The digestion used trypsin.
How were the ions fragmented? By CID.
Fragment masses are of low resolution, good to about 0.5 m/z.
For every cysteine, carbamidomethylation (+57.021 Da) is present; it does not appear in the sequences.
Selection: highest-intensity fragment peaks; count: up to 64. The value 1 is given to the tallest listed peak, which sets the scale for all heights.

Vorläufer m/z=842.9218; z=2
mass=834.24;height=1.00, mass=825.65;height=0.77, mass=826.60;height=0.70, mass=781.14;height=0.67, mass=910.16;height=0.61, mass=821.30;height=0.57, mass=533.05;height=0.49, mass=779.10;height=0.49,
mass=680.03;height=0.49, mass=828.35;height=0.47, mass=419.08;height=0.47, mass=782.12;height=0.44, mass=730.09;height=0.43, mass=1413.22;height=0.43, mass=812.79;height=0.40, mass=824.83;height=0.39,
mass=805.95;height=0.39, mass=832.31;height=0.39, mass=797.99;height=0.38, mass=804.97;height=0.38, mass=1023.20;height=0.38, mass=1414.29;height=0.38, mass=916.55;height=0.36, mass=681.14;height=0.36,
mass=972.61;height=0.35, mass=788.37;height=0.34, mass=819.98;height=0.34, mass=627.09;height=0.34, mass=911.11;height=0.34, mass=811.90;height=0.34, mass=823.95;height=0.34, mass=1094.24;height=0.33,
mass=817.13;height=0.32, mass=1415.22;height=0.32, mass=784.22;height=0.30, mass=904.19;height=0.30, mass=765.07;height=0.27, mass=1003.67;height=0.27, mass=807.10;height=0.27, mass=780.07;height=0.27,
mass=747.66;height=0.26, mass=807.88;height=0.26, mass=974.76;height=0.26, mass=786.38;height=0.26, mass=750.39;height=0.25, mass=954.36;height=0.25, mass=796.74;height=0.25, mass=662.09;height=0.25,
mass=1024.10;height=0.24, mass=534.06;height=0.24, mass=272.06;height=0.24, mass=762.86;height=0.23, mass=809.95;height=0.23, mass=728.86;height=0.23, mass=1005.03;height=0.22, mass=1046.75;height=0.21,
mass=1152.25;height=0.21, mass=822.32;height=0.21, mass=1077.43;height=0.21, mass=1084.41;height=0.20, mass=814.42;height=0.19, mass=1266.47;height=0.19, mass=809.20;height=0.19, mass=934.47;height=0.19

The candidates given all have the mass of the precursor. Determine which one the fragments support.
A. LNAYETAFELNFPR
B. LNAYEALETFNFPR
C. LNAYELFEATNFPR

Candidate B. Match counts for b and y ions: 10 for A, 16 for B and 10 for C.

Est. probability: 0.99
Annotated peaks: y2 272.06; y3 419.08; y4 533.05; y5 680.03; y6 781.14; y7 910.16; y8 1023.20; y9 1094.24; y13²⁺ 786.38; b6 662.09; b8 904.19; b10 1152.25; b11 1266.47; y9-NH3 1077.43; y6 13C 782.12; y7 13C 911.11; y8 13C 1024.10